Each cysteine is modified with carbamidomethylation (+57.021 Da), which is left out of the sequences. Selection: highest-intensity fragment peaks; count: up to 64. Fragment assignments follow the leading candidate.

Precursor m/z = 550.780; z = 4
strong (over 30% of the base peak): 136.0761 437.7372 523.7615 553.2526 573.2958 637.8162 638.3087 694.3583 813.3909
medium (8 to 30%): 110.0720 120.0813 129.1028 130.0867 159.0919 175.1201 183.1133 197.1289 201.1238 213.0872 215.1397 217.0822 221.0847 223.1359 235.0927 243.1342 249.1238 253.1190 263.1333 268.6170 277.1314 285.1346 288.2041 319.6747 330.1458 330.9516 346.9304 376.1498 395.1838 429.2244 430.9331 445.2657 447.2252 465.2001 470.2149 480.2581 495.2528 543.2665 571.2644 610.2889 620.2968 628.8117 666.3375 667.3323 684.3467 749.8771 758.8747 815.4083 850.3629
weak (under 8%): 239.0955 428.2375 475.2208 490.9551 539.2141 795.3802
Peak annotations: 110.0720: Imm-H, 120.0813: Imm-F, 159.0919: Imm-W, 175.1201: y1, 197.1289: int TL-H2O, 215.1397: int TL, 223.1359: y3^2, 243.1342: int LE, 277.1314: b5-H2O^2, 285.1346: b2, 395.1838: b3-H2O, 428.2375: y3-NH3, 429.2244: y6-NH3^2, 437.7372: y6^2, 445.2657: y3, 470.2149: b4, 495.2528: y7^2, 523.7615: y8^2, 543.2665: y4-NH3, 553.2526: b5-H2O, 571.2644: b5, 573.2958: y9^2, 628.8117: y10-H2O^2, 637.8162: y10^2, 666.3375: b6-H2O, 684.3467: b6, 694.3583: y11^2, 749.8771: y12-H2O^2, 758.8747: y12^2, 795.3802: b7-H2O, 813.3909: b7
Assignment: HFQGTLELEVGDWKDNRR (confidence 0.99)
Mods: none | Formula: C96H146N30O30 | Calculated monoisotopic mass: 2199.0821 Da | Explained intensity: 62% | Bond coverage: 12 of 17 | Order taken from the database: H1-F2, Q3-G4, W13-D15, N16-R17

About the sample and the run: Organism of origin: Homo sapiens. Digestion of the proteins employed trypsin. Fragmentation technique: HCD.